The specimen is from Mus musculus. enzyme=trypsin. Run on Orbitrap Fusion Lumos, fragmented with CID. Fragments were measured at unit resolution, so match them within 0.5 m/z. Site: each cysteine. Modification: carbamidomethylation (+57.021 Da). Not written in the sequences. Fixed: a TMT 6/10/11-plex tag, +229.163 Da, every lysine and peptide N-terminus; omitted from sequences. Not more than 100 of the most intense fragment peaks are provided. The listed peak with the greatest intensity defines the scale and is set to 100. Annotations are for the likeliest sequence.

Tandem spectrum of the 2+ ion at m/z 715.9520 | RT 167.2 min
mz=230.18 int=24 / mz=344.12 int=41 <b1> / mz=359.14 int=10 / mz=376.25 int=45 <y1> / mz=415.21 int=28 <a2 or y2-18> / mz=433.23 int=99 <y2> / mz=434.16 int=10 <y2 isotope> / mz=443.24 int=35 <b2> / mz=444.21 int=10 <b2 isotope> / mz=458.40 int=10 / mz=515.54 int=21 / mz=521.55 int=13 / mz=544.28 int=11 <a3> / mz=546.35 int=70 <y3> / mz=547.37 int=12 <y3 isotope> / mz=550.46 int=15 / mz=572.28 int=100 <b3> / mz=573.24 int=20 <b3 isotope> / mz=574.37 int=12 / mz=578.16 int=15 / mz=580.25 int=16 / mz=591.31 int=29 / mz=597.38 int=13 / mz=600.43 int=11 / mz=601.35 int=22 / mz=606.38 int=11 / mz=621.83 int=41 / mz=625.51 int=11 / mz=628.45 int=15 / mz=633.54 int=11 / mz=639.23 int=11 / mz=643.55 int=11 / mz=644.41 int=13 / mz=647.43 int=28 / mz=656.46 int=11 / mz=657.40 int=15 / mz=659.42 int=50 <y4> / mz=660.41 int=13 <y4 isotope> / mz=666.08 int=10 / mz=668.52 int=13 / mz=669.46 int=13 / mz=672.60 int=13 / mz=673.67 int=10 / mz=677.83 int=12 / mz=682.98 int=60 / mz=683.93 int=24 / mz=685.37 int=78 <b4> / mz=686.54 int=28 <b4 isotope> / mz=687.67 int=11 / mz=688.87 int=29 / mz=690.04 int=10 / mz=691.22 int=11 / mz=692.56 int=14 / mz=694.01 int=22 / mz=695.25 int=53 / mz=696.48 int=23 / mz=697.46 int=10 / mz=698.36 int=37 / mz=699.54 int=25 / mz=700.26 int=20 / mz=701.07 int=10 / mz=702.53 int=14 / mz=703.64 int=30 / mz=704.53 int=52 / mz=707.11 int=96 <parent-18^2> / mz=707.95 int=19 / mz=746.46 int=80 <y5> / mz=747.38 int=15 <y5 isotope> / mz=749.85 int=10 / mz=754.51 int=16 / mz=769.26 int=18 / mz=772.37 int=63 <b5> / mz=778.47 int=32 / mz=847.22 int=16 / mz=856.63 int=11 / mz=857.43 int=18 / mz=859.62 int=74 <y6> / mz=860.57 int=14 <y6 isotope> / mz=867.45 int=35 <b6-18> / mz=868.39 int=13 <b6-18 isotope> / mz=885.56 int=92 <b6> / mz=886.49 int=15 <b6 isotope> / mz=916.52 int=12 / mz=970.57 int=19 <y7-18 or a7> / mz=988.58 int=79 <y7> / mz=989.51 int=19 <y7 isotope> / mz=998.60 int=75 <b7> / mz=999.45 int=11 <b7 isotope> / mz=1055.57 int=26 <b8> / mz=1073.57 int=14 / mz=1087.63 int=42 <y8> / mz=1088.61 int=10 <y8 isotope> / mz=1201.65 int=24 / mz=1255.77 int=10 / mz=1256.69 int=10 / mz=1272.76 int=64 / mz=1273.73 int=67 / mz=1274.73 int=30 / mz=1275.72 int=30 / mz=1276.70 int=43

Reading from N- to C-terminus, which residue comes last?
That is lysine (K).

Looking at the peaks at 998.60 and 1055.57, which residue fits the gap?
Delta = 56.97; match: glycine (G) (residue mass 57.02).

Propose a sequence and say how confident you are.
NVELSLLGK, probability 99%

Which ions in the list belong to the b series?
b1, b2, b3, b4, b5, b6, b7 and b8.

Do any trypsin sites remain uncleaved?
The peptide contains none.